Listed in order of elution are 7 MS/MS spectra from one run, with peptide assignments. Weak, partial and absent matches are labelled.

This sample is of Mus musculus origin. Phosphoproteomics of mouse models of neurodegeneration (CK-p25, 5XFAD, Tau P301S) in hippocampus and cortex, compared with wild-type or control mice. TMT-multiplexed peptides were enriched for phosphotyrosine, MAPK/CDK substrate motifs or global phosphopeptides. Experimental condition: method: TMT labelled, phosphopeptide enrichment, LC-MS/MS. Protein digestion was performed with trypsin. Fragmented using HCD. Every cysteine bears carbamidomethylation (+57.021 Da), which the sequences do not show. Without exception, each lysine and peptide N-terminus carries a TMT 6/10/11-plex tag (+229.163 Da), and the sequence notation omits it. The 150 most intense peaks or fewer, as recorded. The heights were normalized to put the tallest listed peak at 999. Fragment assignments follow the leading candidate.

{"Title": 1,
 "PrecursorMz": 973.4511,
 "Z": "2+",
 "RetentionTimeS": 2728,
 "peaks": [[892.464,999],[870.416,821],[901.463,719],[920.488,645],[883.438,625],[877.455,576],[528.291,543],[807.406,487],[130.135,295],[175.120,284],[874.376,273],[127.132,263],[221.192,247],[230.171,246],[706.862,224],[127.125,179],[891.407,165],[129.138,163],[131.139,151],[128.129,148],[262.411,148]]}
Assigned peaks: 175.120 y1 +R | 528.291 y4 +PQQ | 807.406 b7 | 920.488 b8 +L | 230.171 tag ion | 127.125 reporter | 127.132 reporter | 128.129 reporter | 129.138 reporter | 130.135 reporter | 131.139 reporter
Leading candidate: GSSSTASLPM[+15.9949]SS[+79.9663]PQQR
Probability correct: 75%
Other possibilities: GSSSTASLPM[+15.9949]S[+79.9663]SPQQR [10%]
Too few site-determining ions to place the modification firmly.

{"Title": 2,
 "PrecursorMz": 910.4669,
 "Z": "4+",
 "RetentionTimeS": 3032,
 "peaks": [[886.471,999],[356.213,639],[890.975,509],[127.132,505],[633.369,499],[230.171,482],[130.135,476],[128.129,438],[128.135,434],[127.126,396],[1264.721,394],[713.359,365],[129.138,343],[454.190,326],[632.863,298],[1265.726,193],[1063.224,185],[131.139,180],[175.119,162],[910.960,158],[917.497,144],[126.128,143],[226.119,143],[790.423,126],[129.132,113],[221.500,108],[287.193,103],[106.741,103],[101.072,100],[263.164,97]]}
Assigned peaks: 175.119 y1 +R | 713.359 y6 | 1264.721 y9 +PPK | 632.863 y9 2+ | 287.193 b1 +G | 454.190 b2 +S[+79.9663] | 356.213 b2-H3PO4 | 101.072 Q immonium | 230.171 tag ion | 126.128 reporter | 127.126 reporter | 127.132 reporter | 128.129 reporter | 128.135 reporter | 129.132 reporter | 129.138 reporter | 130.135 reporter | 131.139 reporter | 1265.726 y9 isotope
Leading candidate: GS[+79.9663]PTPSGTRPTTGQATPQSQQPPKPPEQSR
Probability correct: 60%
Other possibilities: anything else [40%]

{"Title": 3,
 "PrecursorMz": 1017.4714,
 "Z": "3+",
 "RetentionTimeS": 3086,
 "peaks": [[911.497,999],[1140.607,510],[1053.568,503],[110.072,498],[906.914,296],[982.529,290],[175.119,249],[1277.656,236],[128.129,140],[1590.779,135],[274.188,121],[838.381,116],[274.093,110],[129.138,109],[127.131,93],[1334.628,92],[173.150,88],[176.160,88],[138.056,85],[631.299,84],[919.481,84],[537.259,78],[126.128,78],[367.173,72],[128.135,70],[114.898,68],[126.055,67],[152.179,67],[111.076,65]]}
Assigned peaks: 175.119 y1 +R | 274.188 y2 +V | 911.497 y8 | 982.529 y9 +A | 1053.568 y10 +A | 1140.607 y11 +S | 1277.656 y12 +H | 1590.779 y15 +PSE | 537.259 b8-H3PO4 2+ | 631.299 b10-H3PO4 2+ | 838.381 b14-H3PO4 2+ | 906.914 b15-H3PO4 2+ | 367.173 int. HSAA | 110.072 H immonium | 126.128 reporter | 127.131 reporter | 128.129 reporter | 128.135 reporter | 129.138 reporter | 111.076 H immonium isotope
Leading candidate: S[+79.9663]RDESASETSTPSEHSAAPSPQVEVR
Probability correct: 40%
Other possibilities: SRDES[+79.9663]ASETSTPSEHSAAPSPQVEVR [20%]; SRDESAS[+79.9663]ETSTPSEHSAAPSPQVEVR [15%]; SRDESASETST[+79.9663]PSEHSAAPSPQVEVR [5%]; anything else [20%]
Too few site-determining ions to place the modification firmly.

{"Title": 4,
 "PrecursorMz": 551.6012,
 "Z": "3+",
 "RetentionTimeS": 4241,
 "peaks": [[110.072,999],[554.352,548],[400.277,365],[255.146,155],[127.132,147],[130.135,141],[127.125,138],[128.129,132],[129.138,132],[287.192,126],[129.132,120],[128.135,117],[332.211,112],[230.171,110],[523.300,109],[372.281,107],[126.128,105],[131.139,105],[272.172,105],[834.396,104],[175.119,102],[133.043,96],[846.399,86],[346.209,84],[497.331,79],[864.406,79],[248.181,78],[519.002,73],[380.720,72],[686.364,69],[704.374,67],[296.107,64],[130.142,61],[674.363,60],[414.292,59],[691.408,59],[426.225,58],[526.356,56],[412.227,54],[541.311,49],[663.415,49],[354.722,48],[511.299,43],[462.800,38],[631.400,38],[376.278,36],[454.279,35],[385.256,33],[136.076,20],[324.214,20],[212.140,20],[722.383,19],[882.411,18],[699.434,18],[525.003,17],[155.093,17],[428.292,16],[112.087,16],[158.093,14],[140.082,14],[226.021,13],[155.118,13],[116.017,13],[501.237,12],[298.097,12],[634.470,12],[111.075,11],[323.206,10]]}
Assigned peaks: 175.119 y1 +R | 272.172 y2 +P | 385.256 y3 +L | 287.192 b1 +G | 400.277 b2 +I | 497.331 b3 +P | 554.352 b4 +G | 691.408 b5 +H | 346.209 b5 2+ | 426.225 b6 2+ +C | 158.093 y1-NH3 | 255.146 y2-NH3 | 454.279 y4-H3PO4 | 541.311 y5-H3PO4 | 704.374 y6-H3PO4 | 864.406 y7-H3PO4 | 501.237 y8-H3PO4 2+ | 372.281 a2 | 526.356 a4 | 663.415 a5 | 298.097 int. HC | 110.072 H immonium | 112.087 R-NH3 immonium | 133.043 C(cam) immonium | 136.076 Y immonium | 230.171 tag ion | 126.128 reporter | 127.125 reporter | 127.132 reporter | 128.129 reporter | 128.135 reporter | 129.132 reporter | 129.138 reporter | 130.135 reporter | 130.142 reporter | 131.139 reporter | 111.075 H immonium isotope
Leading candidate: GIPGHCYSS[+79.9663]LPR
Probability correct: 70%
Other possibilities: GIPGHCYS[+79.9663]SLPR [30%]
Too few site-determining ions to place the modification firmly.

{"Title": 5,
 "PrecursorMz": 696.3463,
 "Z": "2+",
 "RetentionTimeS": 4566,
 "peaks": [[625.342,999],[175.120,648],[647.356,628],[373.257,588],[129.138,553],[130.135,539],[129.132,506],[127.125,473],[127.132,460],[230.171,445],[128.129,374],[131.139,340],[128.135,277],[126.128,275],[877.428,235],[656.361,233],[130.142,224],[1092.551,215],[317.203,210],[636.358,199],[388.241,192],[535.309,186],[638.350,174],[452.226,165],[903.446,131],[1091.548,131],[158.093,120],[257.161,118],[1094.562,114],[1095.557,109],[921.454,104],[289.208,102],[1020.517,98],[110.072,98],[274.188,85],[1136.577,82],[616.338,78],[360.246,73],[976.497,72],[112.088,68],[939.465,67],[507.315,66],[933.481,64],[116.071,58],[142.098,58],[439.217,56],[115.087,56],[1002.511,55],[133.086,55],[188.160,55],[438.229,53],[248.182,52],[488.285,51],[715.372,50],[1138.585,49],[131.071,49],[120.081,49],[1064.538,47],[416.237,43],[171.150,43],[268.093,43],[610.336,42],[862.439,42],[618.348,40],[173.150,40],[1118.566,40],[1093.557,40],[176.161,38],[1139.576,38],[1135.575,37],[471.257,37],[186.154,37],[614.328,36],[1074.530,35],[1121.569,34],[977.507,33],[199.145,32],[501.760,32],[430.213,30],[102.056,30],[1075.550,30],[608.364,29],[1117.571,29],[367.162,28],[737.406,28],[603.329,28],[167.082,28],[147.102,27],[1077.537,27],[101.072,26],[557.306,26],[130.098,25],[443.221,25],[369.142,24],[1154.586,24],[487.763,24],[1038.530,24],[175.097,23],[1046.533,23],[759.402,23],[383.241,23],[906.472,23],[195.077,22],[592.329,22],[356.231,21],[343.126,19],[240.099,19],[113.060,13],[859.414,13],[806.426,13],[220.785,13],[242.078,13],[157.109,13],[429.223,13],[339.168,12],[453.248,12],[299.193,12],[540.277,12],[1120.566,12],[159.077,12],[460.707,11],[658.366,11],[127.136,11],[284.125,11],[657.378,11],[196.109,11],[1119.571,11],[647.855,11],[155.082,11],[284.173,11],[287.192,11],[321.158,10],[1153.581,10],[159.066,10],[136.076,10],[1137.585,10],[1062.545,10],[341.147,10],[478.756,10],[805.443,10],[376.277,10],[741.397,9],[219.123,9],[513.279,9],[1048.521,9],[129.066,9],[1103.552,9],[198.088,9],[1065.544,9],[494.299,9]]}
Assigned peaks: 175.120 y1 +R | 274.188 y2 +V | 373.257 y3 +V | 488.285 y4 +D | 317.203 b1 +S | 388.241 b2 +A | 535.309 b3 +F | 636.358 b4 +T | 737.406 b5 +T | 157.109 y1-H2O | 158.093 y1-NH3 | 257.161 y2-NH3 | 356.231 y3-NH3 | 471.257 y4-NH3 | 557.306 y5-H3PO4 | 759.402 y7-H3PO4 | 906.472 y8-H3PO4 | 618.348 b4-H2O | 806.426 b6-H3PO4 | 921.454 b7-H3PO4 | 1020.517 b8-H3PO4 | 289.208 a1 | 360.246 a2 | 507.315 a3 | 608.364 a4 | 647.356 p-H3PO4 2+ | 171.150 int. VV-CO | 199.145 int. VV | 112.088 R-NH3 immonium | 120.081 F immonium | 230.171 tag ion | 126.128 reporter | 127.125 reporter | 127.132 reporter | 127.136 reporter | 128.129 reporter | 128.135 reporter | 129.132 reporter | 129.138 reporter | 130.135 reporter | 130.142 reporter | 131.139 reporter | 647.855 p-H3PO4 2+ isotope
Leading candidate: SAFTTS[+79.9663]DVVR
Probability correct: 98%
Formula: C54[13C]4H96N14[15N]O22P; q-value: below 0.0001

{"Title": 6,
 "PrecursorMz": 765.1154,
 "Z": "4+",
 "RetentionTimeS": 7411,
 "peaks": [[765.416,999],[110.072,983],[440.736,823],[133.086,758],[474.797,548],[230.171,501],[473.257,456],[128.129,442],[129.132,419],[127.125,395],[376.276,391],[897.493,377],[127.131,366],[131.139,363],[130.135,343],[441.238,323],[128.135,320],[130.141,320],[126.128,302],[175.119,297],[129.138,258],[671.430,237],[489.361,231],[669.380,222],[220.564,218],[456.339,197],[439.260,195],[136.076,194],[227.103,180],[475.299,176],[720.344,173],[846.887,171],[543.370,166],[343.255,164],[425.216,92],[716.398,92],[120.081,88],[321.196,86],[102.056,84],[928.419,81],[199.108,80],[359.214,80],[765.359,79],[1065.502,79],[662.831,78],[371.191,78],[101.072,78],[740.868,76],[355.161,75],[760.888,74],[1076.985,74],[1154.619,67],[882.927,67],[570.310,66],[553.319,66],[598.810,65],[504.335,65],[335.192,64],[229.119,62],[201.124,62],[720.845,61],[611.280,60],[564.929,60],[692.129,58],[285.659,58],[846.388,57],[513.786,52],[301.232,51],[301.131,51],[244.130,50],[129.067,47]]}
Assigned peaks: 175.119 y1 +R | 425.216 y3 +SY | 611.280 y5 +GE | 440.736 y7 2+ +LR | 662.831 y11 2+ | 720.344 y12 2+ +D | 846.388 y14 2+ +HD | 343.255 b1 +L | 456.339 b2 +L | 543.370 b3 +S | 671.430 b4 +Q | 1065.502 y9-NH3 | 439.260 b6-H3PO4 2+ | 553.319 b8-H3PO4 2+ | 760.888 b11-H3PO4 2+ | 882.927 b13-H3PO4 2+ | 201.124 int. LS | 229.119 int. VE | 301.131 int. YH | 101.072 Q immonium | 102.056 E immonium | 110.072 H immonium | 136.076 Y immonium | 230.171 tag ion | 126.128 reporter | 127.125 reporter | 127.131 reporter | 128.129 reporter | 128.135 reporter | 129.132 reporter | 129.138 reporter | 130.135 reporter | 130.141 reporter | 131.139 reporter | 441.238 y7 2+ isotope | 720.845 y12 2+ isotope
Leading candidate: LLSQHS[+79.9663]VEYHDDELSDLRGESYR
Probability correct: 95%
Formula: C125[13C]4H199N35[15N]O48P; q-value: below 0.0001

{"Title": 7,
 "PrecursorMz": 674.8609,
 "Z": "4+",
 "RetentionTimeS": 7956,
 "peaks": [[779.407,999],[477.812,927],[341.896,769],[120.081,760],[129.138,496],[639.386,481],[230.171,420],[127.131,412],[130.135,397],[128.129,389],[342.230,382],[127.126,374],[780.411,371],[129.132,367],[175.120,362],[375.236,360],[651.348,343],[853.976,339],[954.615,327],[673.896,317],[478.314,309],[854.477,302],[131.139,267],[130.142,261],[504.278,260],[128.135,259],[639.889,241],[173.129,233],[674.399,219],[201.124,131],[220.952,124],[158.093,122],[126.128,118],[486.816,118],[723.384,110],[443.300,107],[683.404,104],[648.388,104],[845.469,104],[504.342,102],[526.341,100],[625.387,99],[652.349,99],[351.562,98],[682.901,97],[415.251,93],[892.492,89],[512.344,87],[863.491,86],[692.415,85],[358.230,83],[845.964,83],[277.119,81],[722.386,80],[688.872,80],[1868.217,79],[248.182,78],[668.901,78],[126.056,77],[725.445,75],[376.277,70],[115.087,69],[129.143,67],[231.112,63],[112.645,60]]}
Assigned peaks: 175.120 y1 +R | 375.236 y3 +SL | 504.278 y4 +E | 651.348 y5 +F | 722.386 y6 +A | 779.407 y7 +G | 892.492 y8 +L | 358.230 b1 +Q | 415.251 b2 +G | 443.300 b4 2+ +LK | 158.093 y1-NH3 | 954.615 b5-H3PO4 | 477.812 b5-H3PO4 2+ | 526.341 b6-H3PO4 2+ | 639.386 b8-H3PO4 2+ | 682.901 b9-H3PO4 2+ | 723.384 b9-NH3 2+ | 853.976 b12-H3PO4 2+ | 173.129 int. SL-CO | 201.124 int. SL | 277.119 int. FE | 120.081 F immonium | 230.171 tag ion | 126.128 reporter | 127.126 reporter | 127.131 reporter | 128.129 reporter | 128.135 reporter | 129.132 reporter | 129.138 reporter | 129.143 reporter | 130.135 reporter | 130.142 reporter | 131.139 reporter | 478.314 b5-H3PO4 2+ isotope | 639.889 b8-H3PO4 2+ isotope | 652.349 y5 isotope | 683.404 b9-H3PO4 2+ isotope | 780.411 y7 isotope | 854.477 b12-H3PO4 2+ isotope
Leading candidate: QGLKS[+79.9663]PPESLNDLGAFESLR
Probability correct: 99%
Formula: C110[13C]8H193N28[15N]2O39P